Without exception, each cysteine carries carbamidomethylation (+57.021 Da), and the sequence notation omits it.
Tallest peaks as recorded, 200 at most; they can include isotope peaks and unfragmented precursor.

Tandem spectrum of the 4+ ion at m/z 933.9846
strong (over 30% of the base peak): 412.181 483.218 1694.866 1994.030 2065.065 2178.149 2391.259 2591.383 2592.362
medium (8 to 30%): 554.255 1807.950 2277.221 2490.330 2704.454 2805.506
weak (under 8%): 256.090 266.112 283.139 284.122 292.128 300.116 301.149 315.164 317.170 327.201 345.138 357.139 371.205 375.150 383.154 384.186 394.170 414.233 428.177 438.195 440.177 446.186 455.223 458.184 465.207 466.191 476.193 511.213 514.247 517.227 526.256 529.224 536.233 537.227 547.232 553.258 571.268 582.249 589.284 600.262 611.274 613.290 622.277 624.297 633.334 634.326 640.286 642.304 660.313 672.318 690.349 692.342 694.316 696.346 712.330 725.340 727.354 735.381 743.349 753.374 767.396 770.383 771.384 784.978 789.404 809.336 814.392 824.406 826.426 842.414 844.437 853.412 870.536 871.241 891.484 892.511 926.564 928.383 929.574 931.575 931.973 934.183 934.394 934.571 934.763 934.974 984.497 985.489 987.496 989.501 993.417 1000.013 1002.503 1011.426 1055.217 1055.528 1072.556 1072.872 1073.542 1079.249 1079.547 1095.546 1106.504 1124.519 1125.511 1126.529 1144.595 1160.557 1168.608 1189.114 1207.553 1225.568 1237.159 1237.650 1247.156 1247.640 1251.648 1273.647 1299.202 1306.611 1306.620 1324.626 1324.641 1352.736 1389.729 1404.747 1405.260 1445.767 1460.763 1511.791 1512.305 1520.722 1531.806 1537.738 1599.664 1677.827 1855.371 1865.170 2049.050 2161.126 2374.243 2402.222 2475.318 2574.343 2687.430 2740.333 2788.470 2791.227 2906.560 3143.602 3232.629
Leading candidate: [Gln->pyro-Glu]-QTAQAAGTDTTITVNVLAWLYAAVINGDRWFLNR
Estimated probability: 99%
Mods: cyclisation to pyroglutamate on the N-terminus | Molecular formula: C169H258N46O50 | Calculated monoisotopic mass: 3731.9060 Da | Explained intensity: 78% | Cleavages seen: 21 of 33 | Observed mass: 3731.909 Da
Interpreted peaks: b3-18 266.112 | int. TAQ-18 283.139 | b3 284.122 | int. TAQ 301.149 | int. TVN 315.164 | int. NVL 327.201 | int. AGTD 345.138 | int. LAW 371.205 | int. GTDT 375.150 | a4 384.186 | b4-18 394.170 | b4 412.181 | int. TVNV 414.233 | a5 455.223 | b5-18 465.207 | b5-17 466.191 | b5 483.218 | a6 526.256 | b6-17 537.227 | b6 554.255 | b7 611.274 | b8-18 694.316 | b9-18 809.336 | y6 891.484 | b11-18 1011.426 | b12-18 1124.519 | y9-17 1160.557 | b13-18 1225.568 | y21-17^2 1237.159 | y10-17 1273.647 | b14-18 1324.626 | y23^2 1352.736 | y11 1389.729 | y12 1460.763 | y13 1531.806 | b16-18 1537.738 | y14-17 1677.827 | y14 1694.866 | y15 1807.950 | y16 1994.030 | y17 2065.065 | y18-17 2161.126 | y18 2178.149 | y19 2277.221 | y20-17 2374.243 | y20 2391.259 | y21 2490.330 | y22-17 2574.343 | y22 2591.383 | y23-17 2687.430 | y23 2704.454 | y24-17 2788.470 | y24 2805.506 | y25 2906.560

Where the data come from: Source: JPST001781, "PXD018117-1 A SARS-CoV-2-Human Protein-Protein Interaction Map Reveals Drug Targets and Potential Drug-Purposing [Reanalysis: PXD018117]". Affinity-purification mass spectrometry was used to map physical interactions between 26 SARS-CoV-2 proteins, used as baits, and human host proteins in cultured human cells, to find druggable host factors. Digestion enzyme: trypsin. Tandem mass spectra were obtained on Q Exactive Plus.